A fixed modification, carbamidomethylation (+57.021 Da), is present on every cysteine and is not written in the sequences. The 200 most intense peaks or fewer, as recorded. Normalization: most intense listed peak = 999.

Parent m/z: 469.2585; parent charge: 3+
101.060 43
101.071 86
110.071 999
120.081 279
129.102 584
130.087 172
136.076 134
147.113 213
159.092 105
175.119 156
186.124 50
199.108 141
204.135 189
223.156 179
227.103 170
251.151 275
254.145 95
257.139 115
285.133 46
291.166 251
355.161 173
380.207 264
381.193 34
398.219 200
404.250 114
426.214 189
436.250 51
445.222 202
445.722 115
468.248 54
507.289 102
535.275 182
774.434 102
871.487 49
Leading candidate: HLFHPEQLISGK
Match probability: 99%
Competing matches: none
Chemical formula: C65H100N18O17
Explained intensity: 87%
Bonds covered: 10 of 11
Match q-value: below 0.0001
Species: Toxoplasma gondii
Measured neutral mass: 1404.754 Da
Residues the ladder does not order: H1-L2
Ions assigned: 147.113 [y1], 204.135 [y2], 291.166 [y3], 404.250 [y4], 774.434 [y7], 871.487 [y8], 436.250 [y8 2+], 251.151 [b2], 398.219 [b3], 535.275 [b4], 381.193 [b6 2+], 445.222 [b7 2+], 129.102 [y1-H2O], 130.087 [y1-NH3], 186.124 [y2-H2O], 380.207 [b3-H2O], 223.156 [a2], 199.108 [int. PE-CO], 227.103 [int. PE], 257.139 [int. FH-CO], 285.133 [int. FH], 355.161 [int. PEQ], 468.248 [int. PEQL], 101.071 [immonium Q], 110.071 [immonium H], 120.081 [immonium F], 445.722 [b7 2+ iso1]

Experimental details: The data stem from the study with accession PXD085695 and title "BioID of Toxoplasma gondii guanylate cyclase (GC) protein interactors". In terms of species, the sample is from Toxoplasma gondii RH. The sample: strain: RH; material: tachyzoites (purified from human foreskin fibroblasts); treatment: biotin 160 µM; time: 18 h; medium: D10 medium on human foreskin fibroblasts; extract: streptavidin pull-down of biotinylated proteins, on-bead trypsin digest. Cleavage enzyme: trypsin. The instrument used was Q Exactive.